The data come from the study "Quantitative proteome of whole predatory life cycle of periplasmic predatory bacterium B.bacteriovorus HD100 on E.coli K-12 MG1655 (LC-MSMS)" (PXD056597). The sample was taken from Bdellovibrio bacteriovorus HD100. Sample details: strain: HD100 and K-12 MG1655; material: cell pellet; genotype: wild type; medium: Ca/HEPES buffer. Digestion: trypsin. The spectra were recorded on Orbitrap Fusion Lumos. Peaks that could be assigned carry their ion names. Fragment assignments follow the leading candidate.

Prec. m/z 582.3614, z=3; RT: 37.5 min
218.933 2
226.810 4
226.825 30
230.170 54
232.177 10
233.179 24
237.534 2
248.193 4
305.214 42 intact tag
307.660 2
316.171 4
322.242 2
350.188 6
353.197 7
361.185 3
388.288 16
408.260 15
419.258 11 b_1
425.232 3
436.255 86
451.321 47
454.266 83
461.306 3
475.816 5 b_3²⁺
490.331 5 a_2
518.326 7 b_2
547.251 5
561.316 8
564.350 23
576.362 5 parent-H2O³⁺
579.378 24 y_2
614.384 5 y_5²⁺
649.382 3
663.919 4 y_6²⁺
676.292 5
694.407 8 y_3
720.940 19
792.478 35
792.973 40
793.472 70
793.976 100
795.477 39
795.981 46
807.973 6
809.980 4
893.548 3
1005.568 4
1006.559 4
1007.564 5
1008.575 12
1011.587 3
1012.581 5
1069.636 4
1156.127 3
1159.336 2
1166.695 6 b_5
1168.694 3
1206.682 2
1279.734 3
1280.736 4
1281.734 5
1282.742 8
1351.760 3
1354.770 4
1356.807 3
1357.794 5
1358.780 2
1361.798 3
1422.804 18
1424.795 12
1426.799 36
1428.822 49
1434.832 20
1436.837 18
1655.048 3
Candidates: {"[TMTpro]-NVK[TMTpro]TDK[TMTpro]Q": "90%"}
Modifications: a TMTpro tag on the N-terminus, a TMTpro tag on K3 and a TMTpro tag on K6; Elemental formula: C58[13C]21H136N14[15N]6O22; Monoisotopic mass: 1744.0665 Da; Share of listed intensity explained: 10%; Backbone bonds with an ion: 5 of 6; Protein: Small ribosomal subunit protein bS1 (rpsA, Q6MP05); Stretches of unproven order: K6-Q7